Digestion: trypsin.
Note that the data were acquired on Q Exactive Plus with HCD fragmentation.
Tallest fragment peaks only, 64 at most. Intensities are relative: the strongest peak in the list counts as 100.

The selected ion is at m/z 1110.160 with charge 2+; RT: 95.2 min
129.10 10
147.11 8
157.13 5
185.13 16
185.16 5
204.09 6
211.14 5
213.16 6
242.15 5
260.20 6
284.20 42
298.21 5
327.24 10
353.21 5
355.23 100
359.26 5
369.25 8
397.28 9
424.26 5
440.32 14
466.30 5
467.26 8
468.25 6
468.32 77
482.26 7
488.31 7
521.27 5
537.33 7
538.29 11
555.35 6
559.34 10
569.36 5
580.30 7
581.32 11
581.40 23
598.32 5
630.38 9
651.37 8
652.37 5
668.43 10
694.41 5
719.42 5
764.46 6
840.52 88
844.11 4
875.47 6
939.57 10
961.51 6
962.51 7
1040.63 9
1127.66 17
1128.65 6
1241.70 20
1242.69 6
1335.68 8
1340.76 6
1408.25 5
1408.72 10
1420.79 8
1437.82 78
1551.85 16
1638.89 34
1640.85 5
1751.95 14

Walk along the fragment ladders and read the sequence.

At charge 2+, a precursor m/z of 1110.160 gives a neutral mass of 2218.305 Da.

y ladder, read from the C-terminal end, beginning with water plus a proton (19.018):
y1 147.11: +128.09 = K
y2 260.20: +113.09 = L/I
y3 359.26: +99.06 = V
y4 488.31: +129.05 = E
y5 559.34: +71.03 = A
y6 630.38: +71.04 = A
y8 840.52: +210.14 = a gap, perhaps L/I + P
y9 939.57: +99.05 = V
y10 1040.63: +101.06 = T
y11 1127.66: +87.03 = S
y12 1241.70: +114.04 = N
y13 1340.76: +99.06 = V
y14 1437.82: +97.06 = P
y15 1551.85: +114.03 = N
y16 1638.89: +87.04 = S
Remaining mass between the last y ion and MH+: 580.42 = an unresolved gap

b series, read from the N-terminus, beginning at a proton (1.007):
b2 185.13: +184.12 = a gap, perhaps A + L/I
b3 284.20: +99.07 = V
b4 355.23: +71.03 = A
b5 468.32: +113.09 = L/I
b6 581.40: +113.08 = L/I
b7 668.43: +87.03 = S

These singly charged ions give only part of the sequence: [184.12]VALLSNPVNSTV[210.14]AAEVLK. Read L as L or I.

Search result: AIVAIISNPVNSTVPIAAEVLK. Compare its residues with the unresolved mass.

Gap 184.12 -> AI (184.121)
Gap 210.14 -> PI (210.137)
Peptide mass: 2218.294 Da (calculated).

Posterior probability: 0.99
Annotated peaks: {"129.10": "y1-H2O", "147.11": "y1", "157.13": "a2", "185.13": "b2", "185.16": "internal-IV-CO", "211.14": "internal-PI", "213.16": "internal-IV", "260.20": "y2", "284.20": "b3", "298.21": "internal-AII", "327.24": "a4", "353.21": "internal-PIAA", "355.23": "b4", "359.26": "y3", "397.28": "internal-IVAI", "440.32": "a5", "468.32": "b5", "482.26": "internal-PIAAE", "488.31": "y4", "559.34": "y5", "581.32": "internal-PIAAEV", "581.40": "b6", "598.32": "internal-PVNSTV", "630.38": "y6", "668.43": "b7", "719.42": "y14 2+", "764.46": "b8-H2O", "840.52": "y8", "939.57": "y9", "1040.63": "y10", "1127.66": "y11", "1241.70": "y12", "1340.76": "y13", "1420.79": "y14-NH3", "1437.82": "y14", "1551.85": "y15", "1638.89": "y16"}